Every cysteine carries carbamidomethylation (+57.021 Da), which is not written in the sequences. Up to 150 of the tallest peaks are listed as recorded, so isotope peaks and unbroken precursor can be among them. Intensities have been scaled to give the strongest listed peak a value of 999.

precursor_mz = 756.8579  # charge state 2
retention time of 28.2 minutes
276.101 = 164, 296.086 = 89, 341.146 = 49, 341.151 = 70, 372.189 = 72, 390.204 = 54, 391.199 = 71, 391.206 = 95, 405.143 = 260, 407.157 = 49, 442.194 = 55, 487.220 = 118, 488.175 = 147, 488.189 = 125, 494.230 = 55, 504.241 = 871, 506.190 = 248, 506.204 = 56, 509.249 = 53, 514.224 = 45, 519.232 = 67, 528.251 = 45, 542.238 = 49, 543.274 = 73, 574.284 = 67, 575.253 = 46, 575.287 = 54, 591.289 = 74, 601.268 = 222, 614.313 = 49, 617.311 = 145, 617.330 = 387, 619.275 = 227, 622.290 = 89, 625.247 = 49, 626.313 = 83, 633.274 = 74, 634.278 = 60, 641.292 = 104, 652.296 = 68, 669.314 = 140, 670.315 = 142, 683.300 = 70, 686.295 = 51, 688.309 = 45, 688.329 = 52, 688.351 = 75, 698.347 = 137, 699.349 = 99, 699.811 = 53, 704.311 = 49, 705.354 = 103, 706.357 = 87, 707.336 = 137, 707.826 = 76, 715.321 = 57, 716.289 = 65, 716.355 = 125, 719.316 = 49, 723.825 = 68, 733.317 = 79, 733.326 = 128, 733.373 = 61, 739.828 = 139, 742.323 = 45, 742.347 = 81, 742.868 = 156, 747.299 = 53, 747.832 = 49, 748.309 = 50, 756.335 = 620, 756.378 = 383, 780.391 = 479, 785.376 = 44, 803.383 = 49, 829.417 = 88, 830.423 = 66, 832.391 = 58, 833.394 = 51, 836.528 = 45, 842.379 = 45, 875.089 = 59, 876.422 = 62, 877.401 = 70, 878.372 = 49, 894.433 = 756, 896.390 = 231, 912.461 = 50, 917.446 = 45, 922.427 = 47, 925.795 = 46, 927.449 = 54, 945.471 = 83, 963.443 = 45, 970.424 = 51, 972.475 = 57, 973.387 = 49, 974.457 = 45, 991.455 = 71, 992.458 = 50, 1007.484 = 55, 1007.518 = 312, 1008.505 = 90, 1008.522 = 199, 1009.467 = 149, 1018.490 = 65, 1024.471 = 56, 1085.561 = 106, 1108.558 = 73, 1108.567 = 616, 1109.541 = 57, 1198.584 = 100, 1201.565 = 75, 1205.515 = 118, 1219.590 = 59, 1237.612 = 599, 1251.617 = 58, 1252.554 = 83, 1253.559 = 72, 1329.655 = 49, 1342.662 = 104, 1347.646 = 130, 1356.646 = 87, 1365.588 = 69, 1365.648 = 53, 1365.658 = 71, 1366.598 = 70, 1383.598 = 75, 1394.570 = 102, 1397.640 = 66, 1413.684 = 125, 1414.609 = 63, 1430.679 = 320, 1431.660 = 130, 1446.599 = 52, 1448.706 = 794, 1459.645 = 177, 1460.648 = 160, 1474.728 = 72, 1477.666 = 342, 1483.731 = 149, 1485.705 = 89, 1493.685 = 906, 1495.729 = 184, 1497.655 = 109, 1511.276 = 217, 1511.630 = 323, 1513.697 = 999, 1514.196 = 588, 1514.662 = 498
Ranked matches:
1. M(+15.99)QETLNYINENK (prob. 0.99)
Modifications: oxidation on M1
Chemical formula: C63H101N17O24S
Precursor mass error: +5.7 ppm
Share of listed intensity explained: 35%
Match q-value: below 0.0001
Observed mass: 1511.701 Da
Stretches of unproven order: none
Annotation: 390.204 (y3) | 504.241 (y4) | 617.330 (y5) | 780.391 (y6) | 894.433 (y7) | 1007.518 (y8) | 1108.567 (y9) | 1237.612 (y10) | 1365.658 (y11) | 276.101 (b2) | 405.143 (b3) | 506.190 (b4) | 619.275 (b5) | 733.317 (b6) | 896.390 (b7) | 1009.467 (b8) | 1252.554 (b10) | 1366.598 (b11) | 372.189 (y3-H2O) | 487.220 (y4-NH3) | 876.422 (y7-H2O) | 877.401 (y7-NH3) | 1219.590 (y10-H2O) | 1347.646 (y11-H2O) | 341.146 (b3-CH4SO) | 442.194 (b4-CH4SO) | 488.175 (b4-H2O) | 601.268 (b5-H2O) | 715.321 (b6-H2O) | 716.289 (b6-NH3) | 878.372 (b7-H2O) | 945.471 (b8-CH4SO) | 991.455 (b8-H2O) | 391.199 (internal LNY) | 992.458 (b8-H2O isotope) | 1008.522 (y8 isotope) | 1253.559 (b10 isotope)

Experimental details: The sample originates from Chryseobacterium nematophagum. The sample: material: culture supernatant (secreted proteins); time: overnight culture; extract: TCA precipitation. The proteins were cleaved with trypsin. Measurements were performed with timsTOF HT as the instrument.